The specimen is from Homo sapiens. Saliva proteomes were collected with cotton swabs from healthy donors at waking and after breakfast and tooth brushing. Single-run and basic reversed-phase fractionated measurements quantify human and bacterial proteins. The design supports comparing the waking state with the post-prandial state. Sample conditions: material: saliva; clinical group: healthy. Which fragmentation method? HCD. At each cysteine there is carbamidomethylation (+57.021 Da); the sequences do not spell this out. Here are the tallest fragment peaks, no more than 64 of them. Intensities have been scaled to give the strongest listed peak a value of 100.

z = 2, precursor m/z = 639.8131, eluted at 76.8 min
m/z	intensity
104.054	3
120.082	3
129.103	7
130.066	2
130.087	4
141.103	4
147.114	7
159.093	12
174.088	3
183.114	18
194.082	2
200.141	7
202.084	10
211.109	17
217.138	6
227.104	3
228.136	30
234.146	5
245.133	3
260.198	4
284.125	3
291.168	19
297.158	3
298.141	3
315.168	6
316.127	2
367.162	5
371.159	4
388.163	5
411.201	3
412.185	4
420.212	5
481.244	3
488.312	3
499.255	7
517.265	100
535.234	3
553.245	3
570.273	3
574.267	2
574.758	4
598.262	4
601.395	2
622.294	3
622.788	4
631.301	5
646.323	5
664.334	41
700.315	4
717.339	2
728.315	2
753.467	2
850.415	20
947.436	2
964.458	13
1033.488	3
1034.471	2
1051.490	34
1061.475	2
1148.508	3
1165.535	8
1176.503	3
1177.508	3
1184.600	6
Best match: LNSNWFPEGSK, 0.99
Modifications: none
Elemental formula: C58H83N15O18
Peak assignments:
y1+	147.114
y2+	234.146
y3+	291.168
y4+	420.212
y5+	517.265
y6+	664.334
y7+	850.415
y8+	964.458
y9+	1051.490
y10+	1165.535
b2+	228.136
b3+	315.168
y1-H2O+	129.103
y1-NH3+	130.087
y5-H2O+	499.255
y6-H2O+	646.323
y8-NH3+	947.436
y9-H2O+	1033.488
y9-NH3+	1034.471
y10-NH3+	1148.508
y10-H2O++	574.267
y10-NH3++	574.758
b2-NH3+	211.109
b3-H2O+	297.158
b3-NH3+	298.141
b4-H2O+	411.201
b4-NH3+	412.185
b5-NH3+	598.262
a2+	200.141
parent-NH3++	631.301
NS-CO internal	174.088
NS internal	202.084
PE internal	227.104
PEG internal	284.125
NSN internal	316.127
PEGS internal	371.159
SNW internal	388.163
SNWF internal	535.234
imm F	120.082
imm W	159.093